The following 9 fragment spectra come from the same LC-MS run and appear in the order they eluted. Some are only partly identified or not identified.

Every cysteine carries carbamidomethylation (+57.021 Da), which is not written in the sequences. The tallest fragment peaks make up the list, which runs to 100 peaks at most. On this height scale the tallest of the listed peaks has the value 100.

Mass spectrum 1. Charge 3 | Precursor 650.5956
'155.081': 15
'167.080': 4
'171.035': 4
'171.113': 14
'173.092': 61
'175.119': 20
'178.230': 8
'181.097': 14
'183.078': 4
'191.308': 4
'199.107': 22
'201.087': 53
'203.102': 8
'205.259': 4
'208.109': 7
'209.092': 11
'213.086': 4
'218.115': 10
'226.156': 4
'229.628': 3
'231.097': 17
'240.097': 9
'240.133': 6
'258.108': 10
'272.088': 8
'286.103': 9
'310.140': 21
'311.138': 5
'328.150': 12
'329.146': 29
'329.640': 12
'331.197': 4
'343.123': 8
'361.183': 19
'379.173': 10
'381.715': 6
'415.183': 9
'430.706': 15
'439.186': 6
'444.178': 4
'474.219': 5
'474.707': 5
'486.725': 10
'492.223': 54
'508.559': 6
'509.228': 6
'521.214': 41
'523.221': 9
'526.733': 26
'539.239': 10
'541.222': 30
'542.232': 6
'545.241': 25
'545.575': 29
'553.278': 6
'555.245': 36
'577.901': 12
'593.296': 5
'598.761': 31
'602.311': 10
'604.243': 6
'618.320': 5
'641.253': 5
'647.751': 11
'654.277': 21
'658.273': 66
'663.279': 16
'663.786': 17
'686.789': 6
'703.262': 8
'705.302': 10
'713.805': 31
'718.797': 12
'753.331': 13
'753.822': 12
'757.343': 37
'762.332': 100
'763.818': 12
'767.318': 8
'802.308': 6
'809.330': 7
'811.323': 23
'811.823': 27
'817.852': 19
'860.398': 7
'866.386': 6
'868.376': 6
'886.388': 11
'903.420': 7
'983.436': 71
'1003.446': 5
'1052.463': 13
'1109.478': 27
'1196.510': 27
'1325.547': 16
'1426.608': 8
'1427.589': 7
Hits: {"AEQPTESGS(+79.97)PEVHCGER": "99%"}
Precursor error: +1.4 ppm
Intensity explained: 69%
Protein: Tyrosine-protein kinase receptor TYRO3 (Tyro3, P55144)
Location: 800-816
Observed mass: 1948.765 Da
Peak assignments: [(175.119, "y1"), (361.183, "y3"), (181.097, "y3²⁺"), (521.214, "y4"), (658.273, "y5"), (329.640, "y5²⁺"), (757.343, "y6"), (379.173, "y6²⁺"), (886.388, "y7"), (983.436, "y8"), (492.223, "y8²⁺"), (647.751, "y11²⁺"), (811.323, "y14²⁺"), (201.087, "b2"), (329.146, "b3"), (641.253, "y5-NH3"), (868.376, "y7-H2O"), (1052.463, "y9-H3PO4"), (526.733, "y9-H3PO4²⁺"), (1109.478, "y10-H3PO4"), (555.245, "y10-H3PO4²⁺"), (1196.510, "y11-H3PO4"), (598.761, "y11-H3PO4²⁺"), (1325.547, "y12-H3PO4"), (663.279, "y12-H3PO4²⁺"), (703.262, "y12-H2O²⁺"), (1426.608, "y13-H3PO4"), (713.805, "y13-H3PO4²⁺"), (762.332, "y14-H3PO4²⁺"), (802.308, "y14-H2O²⁺"), (183.078, "b2-H2O"), (311.138, "b3-H2O"), (509.228, "b5-H2O"), (173.092, "a2"), (171.113, "int PT-CO"), (199.107, "int PT"), (203.102, "int TE-CO"), (213.086, "int TE-H2O"), (231.097, "int TE"), (240.097, "int EQ-H2O"), (258.108, "int EQ"), (310.140, "int PTE-H2O"), (328.150, "int PTE"), (415.183, "int PTES"), (663.786, "y12-H3PO4²⁺ iso1"), (811.823, "y14²⁺ iso1")]

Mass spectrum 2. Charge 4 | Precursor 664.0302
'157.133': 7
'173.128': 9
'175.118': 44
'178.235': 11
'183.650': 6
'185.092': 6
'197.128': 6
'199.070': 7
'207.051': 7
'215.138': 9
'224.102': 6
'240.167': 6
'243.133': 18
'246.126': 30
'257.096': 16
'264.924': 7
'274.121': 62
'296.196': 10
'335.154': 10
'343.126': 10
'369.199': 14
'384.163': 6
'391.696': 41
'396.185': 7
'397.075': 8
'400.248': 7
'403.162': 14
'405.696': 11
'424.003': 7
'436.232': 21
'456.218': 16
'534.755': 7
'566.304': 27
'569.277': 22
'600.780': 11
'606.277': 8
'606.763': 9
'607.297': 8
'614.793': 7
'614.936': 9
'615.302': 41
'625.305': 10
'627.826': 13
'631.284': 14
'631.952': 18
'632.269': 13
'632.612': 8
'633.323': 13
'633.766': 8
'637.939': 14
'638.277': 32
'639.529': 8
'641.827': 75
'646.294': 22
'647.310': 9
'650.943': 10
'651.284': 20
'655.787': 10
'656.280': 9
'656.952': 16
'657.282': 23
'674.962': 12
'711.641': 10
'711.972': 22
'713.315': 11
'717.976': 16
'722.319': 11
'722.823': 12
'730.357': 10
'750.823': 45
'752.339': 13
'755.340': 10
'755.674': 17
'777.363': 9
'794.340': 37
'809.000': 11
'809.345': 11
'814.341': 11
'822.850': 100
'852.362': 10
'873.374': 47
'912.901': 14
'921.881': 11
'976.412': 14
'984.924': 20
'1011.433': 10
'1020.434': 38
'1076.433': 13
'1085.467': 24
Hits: {"ICLEAGS(+79.97)PTGSGDQSSRGEDAEGHR": "98%"}
Precursor error: +1.7 ppm
Intensity explained: 37%
Protein: APC membrane recruitment protein 2 (Amer2, Q8CCJ4)
Location: 274-298
Observed mass: 2652.092 Da
Peak assignments: [(175.118, "y1"), (369.199, "y3"), (569.277, "y5"), (722.319, "y13²⁺"), (750.823, "y14²⁺"), (794.340, "y15²⁺"), (822.850, "y16²⁺"), (873.374, "y17²⁺"), (614.936, "y18³⁺"), (274.121, "b2"), (852.362, "y8-H2O"), (656.280, "y12-NH3²⁺"), (814.341, "y16-NH3²⁺"), (912.901, "y18-H2O²⁺"), (984.924, "y20-H3PO4²⁺"), (1020.434, "y21-H3PO4²⁺"), (246.126, "a2"), (639.529, "precursor-H3PO4⁴⁺"), (403.162, "int CLE"), (722.823, "y13²⁺ iso1")]

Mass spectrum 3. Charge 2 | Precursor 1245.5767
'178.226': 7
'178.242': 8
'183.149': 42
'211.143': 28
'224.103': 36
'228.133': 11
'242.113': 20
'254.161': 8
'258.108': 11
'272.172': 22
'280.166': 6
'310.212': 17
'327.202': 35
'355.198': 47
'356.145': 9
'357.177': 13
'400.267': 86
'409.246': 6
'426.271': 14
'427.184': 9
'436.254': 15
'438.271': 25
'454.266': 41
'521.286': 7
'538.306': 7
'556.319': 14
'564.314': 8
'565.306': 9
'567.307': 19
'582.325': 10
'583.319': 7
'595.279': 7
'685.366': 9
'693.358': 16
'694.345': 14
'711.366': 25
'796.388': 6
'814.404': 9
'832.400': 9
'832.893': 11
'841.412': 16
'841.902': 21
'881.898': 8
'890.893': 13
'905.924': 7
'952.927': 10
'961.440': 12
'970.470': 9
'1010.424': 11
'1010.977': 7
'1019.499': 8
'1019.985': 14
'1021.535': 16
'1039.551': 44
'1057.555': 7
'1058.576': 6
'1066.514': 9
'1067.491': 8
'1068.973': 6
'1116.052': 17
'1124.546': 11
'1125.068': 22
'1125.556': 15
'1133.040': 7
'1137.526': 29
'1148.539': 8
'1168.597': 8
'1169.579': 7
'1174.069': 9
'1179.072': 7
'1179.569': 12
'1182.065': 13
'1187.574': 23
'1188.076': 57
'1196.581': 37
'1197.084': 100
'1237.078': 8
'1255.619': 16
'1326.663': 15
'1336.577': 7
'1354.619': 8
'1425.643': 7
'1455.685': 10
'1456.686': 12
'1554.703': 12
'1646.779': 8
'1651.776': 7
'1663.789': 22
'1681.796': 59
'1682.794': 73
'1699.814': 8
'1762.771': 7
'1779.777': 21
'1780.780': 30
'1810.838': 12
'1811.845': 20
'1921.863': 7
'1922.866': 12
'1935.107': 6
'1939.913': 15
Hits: {"GSPIVQEPEEASEPKEESS(+79.97)PRK": "95%"}
Precursor error: +2.6 ppm
Intensity explained: 62%
Protein: Ankyrin-2 (Ank2, Q8C8R3)
Location: 3763-3784
Observed mass: 2489.139 Da
Peak assignments: [(400.267, "y3"), (1779.777, "y15"), (242.113, "b3"), (355.198, "b4"), (454.266, "b5"), (582.325, "b6"), (711.366, "b7"), (1066.514, "b10"), (556.319, "y5-H3PO4"), (685.366, "y6-H3PO4"), (814.404, "y7-H3PO4"), (1039.551, "y9-H3PO4"), (1168.597, "y10-H3PO4"), (1255.619, "y11-H3PO4"), (1326.663, "y12-H3PO4"), (1681.796, "y15-H3PO4"), (841.412, "y15-H3PO4²⁺"), (1810.838, "y16-H3PO4"), (905.924, "y16-H3PO4²⁺"), (1010.424, "y17-NH3²⁺"), (1019.499, "y18-H3PO4²⁺"), (224.103, "b3-H2O"), (436.254, "b5-H2O"), (564.314, "b6-H2O"), (693.358, "b7-H2O"), (694.345, "b7-NH3"), (327.202, "a4"), (426.271, "a5"), (1196.581, "precursor-H3PO4²⁺"), (183.149, "int PI-CO"), (211.143, "int PI"), (228.133, "int VQ"), (254.161, "int PR"), (258.108, "int QE"), (310.212, "int PIV"), (356.145, "int EPE"), (357.177, "int VQE"), (427.184, "int PEEA"), (438.271, "int PIVQ"), (1197.084, "precursor-H3PO4²⁺ iso1"), (1682.794, "y15-H3PO4 iso1"), (1780.780, "y15 iso1"), (1811.845, "y16-H3PO4 iso1")]

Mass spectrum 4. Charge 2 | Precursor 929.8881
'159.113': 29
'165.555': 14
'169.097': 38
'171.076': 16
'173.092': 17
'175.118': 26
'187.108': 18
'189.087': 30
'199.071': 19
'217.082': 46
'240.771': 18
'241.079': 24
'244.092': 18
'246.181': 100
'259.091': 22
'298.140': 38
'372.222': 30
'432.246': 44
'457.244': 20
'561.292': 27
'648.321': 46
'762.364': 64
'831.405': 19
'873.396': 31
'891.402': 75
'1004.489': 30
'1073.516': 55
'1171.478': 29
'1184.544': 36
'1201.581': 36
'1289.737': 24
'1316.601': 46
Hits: {"VSEEDQS(+79.97)LENSEADVK": "99%"}
Precursor error: +5.3 ppm
Intensity explained: 78%
Protein: ATP-binding cassette sub-family A member 2 (Abca2, P41234)
Location: 1321-1336
Observed mass: 1857.762 Da
Peak assignments: [(246.181, "y2"), (432.246, "y4"), (561.292, "y5"), (648.321, "y6"), (762.364, "y7"), (891.402, "y8"), (1004.489, "y9"), (1171.478, "y10"), (187.108, "b2"), (873.396, "y8-H2O"), (1073.516, "y10-H3PO4"), (1201.581, "y11-H3PO4"), (1316.601, "y12-H3PO4"), (169.097, "b2-H2O"), (298.140, "b3-H2O"), (159.113, "a2"), (189.087, "int SE-CO"), (199.071, "int SE-H2O"), (217.082, "int SE"), (244.092, "int DQ"), (259.091, "int EE")]

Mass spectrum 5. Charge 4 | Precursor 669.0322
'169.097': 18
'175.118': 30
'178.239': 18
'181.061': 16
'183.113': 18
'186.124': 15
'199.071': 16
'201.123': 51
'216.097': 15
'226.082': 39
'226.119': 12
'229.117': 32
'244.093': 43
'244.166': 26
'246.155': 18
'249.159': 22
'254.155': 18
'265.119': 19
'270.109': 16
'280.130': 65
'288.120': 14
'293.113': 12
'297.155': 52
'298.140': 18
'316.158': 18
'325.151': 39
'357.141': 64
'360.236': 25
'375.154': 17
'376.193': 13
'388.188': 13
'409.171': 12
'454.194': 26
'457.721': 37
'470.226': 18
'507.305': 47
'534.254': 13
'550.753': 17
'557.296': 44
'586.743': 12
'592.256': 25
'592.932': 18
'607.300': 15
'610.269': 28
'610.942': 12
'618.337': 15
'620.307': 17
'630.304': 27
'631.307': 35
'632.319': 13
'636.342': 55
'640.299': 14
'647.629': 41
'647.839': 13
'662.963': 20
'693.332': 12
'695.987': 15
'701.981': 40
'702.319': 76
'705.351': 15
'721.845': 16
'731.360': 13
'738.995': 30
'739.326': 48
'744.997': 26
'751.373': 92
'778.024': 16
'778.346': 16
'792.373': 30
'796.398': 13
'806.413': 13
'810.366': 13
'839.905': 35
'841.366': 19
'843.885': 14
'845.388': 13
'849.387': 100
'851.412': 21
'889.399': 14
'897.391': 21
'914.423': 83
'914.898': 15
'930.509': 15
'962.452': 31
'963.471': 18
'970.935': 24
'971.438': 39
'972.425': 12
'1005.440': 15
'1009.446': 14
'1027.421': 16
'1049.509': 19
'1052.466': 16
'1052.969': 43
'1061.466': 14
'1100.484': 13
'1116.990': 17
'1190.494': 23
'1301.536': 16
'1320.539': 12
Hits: {"ENVEYIEREES(+79.97)DGEYDEFGRK": "99%"}
Precursor error: +3.0 ppm
Intensity explained: 26%
Protein: Zinc finger Ran-binding domain-containing protein 2 (Zranb2, Q9R020)
Location: 110-130
Observed mass: 2672.100 Da
Peak assignments: [(360.236, "y3"), (507.305, "y4"), (254.155, "y4²⁺"), (636.342, "y5"), (751.373, "y6"), (376.193, "y6²⁺"), (914.423, "y7"), (457.721, "y7²⁺"), (1100.484, "y9"), (550.753, "y9²⁺"), (244.093, "b2"), (618.337, "y5-H2O"), (970.935, "y16-H3PO4²⁺"), (1052.466, "y17-H3PO4²⁺"), (1116.990, "y18-H3PO4²⁺"), (226.082, "b2-H2O"), (325.151, "b3-H2O"), (454.194, "b4-H2O"), (216.097, "a2"), (971.438, "y16-H3PO4²⁺ iso1")]

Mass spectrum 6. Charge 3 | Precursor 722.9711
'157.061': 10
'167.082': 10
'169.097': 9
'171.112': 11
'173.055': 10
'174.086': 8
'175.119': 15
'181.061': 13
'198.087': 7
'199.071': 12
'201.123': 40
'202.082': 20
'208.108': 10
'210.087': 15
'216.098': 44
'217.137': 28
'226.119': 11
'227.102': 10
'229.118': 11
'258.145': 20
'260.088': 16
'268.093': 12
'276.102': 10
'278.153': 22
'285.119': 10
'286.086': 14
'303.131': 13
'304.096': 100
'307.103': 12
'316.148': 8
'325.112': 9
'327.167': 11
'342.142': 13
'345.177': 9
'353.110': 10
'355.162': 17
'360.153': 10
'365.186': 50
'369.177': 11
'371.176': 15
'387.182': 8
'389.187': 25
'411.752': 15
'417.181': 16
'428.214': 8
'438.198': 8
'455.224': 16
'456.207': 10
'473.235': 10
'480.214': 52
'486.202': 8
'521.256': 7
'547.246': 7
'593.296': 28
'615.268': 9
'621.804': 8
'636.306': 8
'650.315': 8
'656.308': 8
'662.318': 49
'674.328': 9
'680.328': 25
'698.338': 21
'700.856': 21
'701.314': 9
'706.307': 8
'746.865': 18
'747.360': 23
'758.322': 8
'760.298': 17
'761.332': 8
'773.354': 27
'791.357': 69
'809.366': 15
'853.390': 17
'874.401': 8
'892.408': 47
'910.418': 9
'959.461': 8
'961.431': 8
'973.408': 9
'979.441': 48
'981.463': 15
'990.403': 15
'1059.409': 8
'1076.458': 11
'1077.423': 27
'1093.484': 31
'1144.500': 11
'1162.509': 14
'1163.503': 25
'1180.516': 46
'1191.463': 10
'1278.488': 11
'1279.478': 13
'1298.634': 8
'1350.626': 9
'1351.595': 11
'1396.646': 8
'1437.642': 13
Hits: {"GDMISQSGLSNSTES(+79.97)LDSMK": "60%", "GDMISQSGLSNS(+79.97)TESLDSMK": "25%", "GDMISQSGLSNST(+79.97)ESLDSMK": "15%"}
The site of the modification is ambiguous.
Protein: Disks large-associated protein 1 (Dlgap1, Q9D415)
Location: 594-613
Observed mass: 2165.891 Da
Peak assignments under the best match: [(278.153, "y2"), (365.186, "y3"), (480.214, "y4"), (593.296, "y5"), (760.298, "y6"), (1077.423, "y9"), (1191.463, "y10"), (1278.488, "y11"), (173.055, "b2"), (304.096, "b3"), (417.181, "b4"), (662.318, "y6-H3PO4"), (791.357, "y7-H3PO4"), (892.408, "y8-H3PO4"), (979.441, "y9-H3PO4"), (1059.409, "y9-H2O"), (1093.484, "y10-H3PO4"), (547.246, "y10-H3PO4²⁺"), (1180.516, "y11-H3PO4"), (1350.626, "y13-H3PO4"), (1437.642, "y14-H3PO4"), (286.086, "b3-H2O"), (486.202, "b5-H2O"), (758.322, "b8-H2O"), (276.102, "a3"), (389.187, "a4"), (171.112, "int GL"), (174.086, "int SN-CO"), (198.087, "int SQ-H2O"), (201.123, "int IS"), (202.082, "int SN"), (216.098, "int SQ"), (229.118, "int LD"), (258.145, "int SGL"), (285.119, "int SQS-H2O"), (303.131, "int SQS"), (345.177, "int SGLS"), (360.153, "int SQSG")]

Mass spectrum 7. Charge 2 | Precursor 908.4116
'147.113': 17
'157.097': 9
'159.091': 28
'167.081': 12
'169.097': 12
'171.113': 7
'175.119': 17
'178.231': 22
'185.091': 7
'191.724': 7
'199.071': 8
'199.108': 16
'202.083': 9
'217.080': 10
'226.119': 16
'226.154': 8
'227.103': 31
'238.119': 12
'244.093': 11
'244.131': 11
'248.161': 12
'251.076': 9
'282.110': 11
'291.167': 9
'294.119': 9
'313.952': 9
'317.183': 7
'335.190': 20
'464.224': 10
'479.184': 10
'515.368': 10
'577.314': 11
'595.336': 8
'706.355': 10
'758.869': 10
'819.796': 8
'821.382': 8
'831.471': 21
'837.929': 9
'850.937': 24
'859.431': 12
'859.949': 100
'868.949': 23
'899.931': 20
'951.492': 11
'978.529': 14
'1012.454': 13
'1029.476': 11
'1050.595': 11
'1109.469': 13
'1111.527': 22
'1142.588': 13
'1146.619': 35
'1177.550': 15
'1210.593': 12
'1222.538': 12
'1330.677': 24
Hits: {"NSWDS(+79.97)PAFSNDVIRK": "99%"}
Precursor error: +5.4 ppm
Intensity explained: 21%
Protein: IQ motif and SEC7 domain-containing protein 1 (Iqsec1, Q8R0S2)
Location: 509-523
Observed mass: 1814.809 Da
Peak assignments: [(147.113, "y1"), (515.368, "y4"), (831.471, "y7"), (978.529, "y8"), (1146.619, "y10"), (202.083, "b2"), (1330.677, "y12-H3PO4"), (758.869, "y13-H3PO4²⁺"), (859.431, "precursor-H3PO4²⁺"), (159.091, "imm(W)")]

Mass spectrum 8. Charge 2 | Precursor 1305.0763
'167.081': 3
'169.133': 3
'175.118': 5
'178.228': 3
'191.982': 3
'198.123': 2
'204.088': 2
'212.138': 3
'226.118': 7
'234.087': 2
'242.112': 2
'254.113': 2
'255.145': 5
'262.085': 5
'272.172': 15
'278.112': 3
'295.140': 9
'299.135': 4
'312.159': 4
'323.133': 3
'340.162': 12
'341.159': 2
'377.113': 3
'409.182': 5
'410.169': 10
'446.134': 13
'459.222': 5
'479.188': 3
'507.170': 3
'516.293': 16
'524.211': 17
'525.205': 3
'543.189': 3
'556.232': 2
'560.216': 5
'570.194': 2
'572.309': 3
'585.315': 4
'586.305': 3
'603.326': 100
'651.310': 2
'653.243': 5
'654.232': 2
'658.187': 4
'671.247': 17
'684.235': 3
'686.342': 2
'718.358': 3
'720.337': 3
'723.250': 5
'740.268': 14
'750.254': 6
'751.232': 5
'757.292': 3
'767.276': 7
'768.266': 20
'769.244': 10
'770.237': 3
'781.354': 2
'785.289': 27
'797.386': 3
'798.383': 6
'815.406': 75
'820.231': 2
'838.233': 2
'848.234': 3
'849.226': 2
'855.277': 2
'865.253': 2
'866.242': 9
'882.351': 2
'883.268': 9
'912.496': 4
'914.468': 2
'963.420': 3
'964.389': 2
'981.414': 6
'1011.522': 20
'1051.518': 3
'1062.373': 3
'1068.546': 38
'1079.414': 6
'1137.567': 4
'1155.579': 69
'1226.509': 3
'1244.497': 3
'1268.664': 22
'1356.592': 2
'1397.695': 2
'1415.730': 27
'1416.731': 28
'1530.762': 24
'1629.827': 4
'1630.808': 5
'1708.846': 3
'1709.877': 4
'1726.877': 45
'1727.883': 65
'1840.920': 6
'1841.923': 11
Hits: {"TCDS(+79.97)PQNPVDFISGPVPDSPFPR": "99%"}
Precursor error: +2.9 ppm
Intensity explained: 75%
Protein: Ubiquitin carboxyl-terminal hydrolase 10 (Usp10, P52479)
Location: 205-227
Observed mass: 2608.138 Da
Peak assignments: [(175.118, "y1"), (272.172, "y2"), (516.293, "y4"), (603.326, "y5"), (718.358, "y6"), (815.406, "y7"), (914.468, "y8"), (1011.522, "y9"), (1068.546, "y10"), (1155.579, "y11"), (1268.664, "y12"), (1415.730, "y13"), (1530.762, "y14"), (1629.827, "y15"), (1726.877, "y16"), (1840.920, "y17"), (262.085, "b2"), (377.113, "b3"), (883.268, "b7"), (255.145, "y2-NH3"), (585.315, "y5-H2O"), (797.386, "y7-H2O"), (798.383, "y7-NH3"), (1051.518, "y10-NH3"), (1137.567, "y11-H2O"), (446.134, "b4-H3PO4"), (543.189, "b5-H3PO4"), (671.247, "b6-H3PO4"), (785.289, "b7-H3PO4"), (865.253, "b7-H2O"), (866.242, "b7-NH3"), (981.414, "b9-H3PO4"), (1356.592, "b12-H3PO4"), (198.123, "int PQ-CO"), (226.118, "int PQ"), (242.112, "int SGP"), (340.162, "int PQN"), (459.222, "int PVDF"), (572.309, "int PVDFI"), (651.310, "int PQNPVD"), (1416.731, "y13 iso1"), (1727.883, "y16 iso1"), (1841.923, "y17 iso1")]

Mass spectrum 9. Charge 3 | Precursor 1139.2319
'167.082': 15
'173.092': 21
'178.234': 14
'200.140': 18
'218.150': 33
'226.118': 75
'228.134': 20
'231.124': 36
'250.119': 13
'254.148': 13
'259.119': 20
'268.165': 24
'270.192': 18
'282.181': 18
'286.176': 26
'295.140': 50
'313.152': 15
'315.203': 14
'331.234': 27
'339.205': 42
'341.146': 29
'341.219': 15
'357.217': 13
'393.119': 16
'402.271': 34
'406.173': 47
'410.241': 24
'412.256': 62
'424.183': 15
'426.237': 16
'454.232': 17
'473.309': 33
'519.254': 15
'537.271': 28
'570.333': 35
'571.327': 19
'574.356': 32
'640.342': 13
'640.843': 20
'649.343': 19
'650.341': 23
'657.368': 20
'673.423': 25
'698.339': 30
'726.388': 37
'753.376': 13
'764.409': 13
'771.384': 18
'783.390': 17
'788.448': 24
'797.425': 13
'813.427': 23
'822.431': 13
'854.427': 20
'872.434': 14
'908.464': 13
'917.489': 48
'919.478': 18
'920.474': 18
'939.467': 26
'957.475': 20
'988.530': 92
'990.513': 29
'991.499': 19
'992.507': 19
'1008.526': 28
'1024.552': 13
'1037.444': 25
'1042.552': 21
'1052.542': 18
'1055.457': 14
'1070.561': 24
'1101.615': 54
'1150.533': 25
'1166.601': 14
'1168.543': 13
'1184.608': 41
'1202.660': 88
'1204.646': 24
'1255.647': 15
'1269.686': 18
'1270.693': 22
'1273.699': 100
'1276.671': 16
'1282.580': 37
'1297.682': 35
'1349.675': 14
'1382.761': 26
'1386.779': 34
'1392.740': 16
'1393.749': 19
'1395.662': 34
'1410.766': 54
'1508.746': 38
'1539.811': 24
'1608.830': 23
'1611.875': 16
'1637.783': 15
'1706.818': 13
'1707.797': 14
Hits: {"RLSNVSS(+79.97)SGSINLLES(+79.97)PQLATLAEDVTAALAK": "65%", "RLSNVSSS(+79.97)GSINLLES(+79.97)PQLATLAEDVTAALAK": "25%"}
The site of the modification is ambiguous.
Protein: Microtubule-associated protein 2 (Map2, P20357)
Location: 1794-1825
Observed mass: 3414.674 Da
Peak assignments under the best match: [(218.150, "y2"), (331.234, "y3"), (402.271, "y4"), (473.309, "y5"), (574.356, "y6"), (673.423, "y7"), (788.448, "y8"), (917.489, "y9"), (988.530, "y10"), (1101.615, "y11"), (1202.660, "y12"), (1273.699, "y13"), (1386.779, "y14"), (270.192, "b2"), (570.333, "b5"), (657.368, "b6"), (1055.457, "b10"), (1168.543, "b11"), (1282.580, "b12"), (1395.662, "b13"), (698.339, "b13²⁺"), (1508.746, "b14"), (1637.783, "b15"), (200.140, "y2-H2O"), (640.342, "b6-NH3"), (726.388, "b7-H3PO4"), (813.427, "b8-H3PO4"), (957.475, "b10-H3PO4"), (1037.444, "b10-H2O"), (1070.561, "b11-H3PO4"), (1150.533, "b11-H2O"), (1184.608, "b12-H3PO4"), (1297.682, "b13-H3PO4"), (649.343, "b13-H3PO4²⁺"), (1410.766, "b14-H3PO4"), (1539.811, "b15-H3PO4"), (1706.818, "b16-H3PO4"), (173.092, "int AT"), (226.118, "int PQ"), (228.134, "int IN"), (268.165, "int LAT-H2O"), (286.176, "int LAT"), (339.205, "int PQL"), (341.219, "int INL"), (393.119, "int S(+79.97)PQ"), (410.241, "int PQLA")]

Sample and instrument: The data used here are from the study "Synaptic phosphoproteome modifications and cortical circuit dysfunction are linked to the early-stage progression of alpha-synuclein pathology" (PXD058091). The sample was prepared from Mus musculus. Mice were injected in the cortex or striatum with mouse alpha-synuclein preformed fibrils (PFFs) or monomeric alpha-synuclein as control to model early synucleinopathy. Phosphoproteomics of sensorimotor cortex homogenates 3 months post-injection compares PFF- versus monomer-injected animals for each injection site. Sample details: strain: C57; material: sensorimotor cortex homogenate; treatment: alpha-synuclein preformed fibrils; time: 3 months post-injection; extract: phosphopeptide enrichment (PolyMAC). The digestion used trypsin. Precursors were fragmented using HCD; instrument: Orbitrap Fusion Lumos.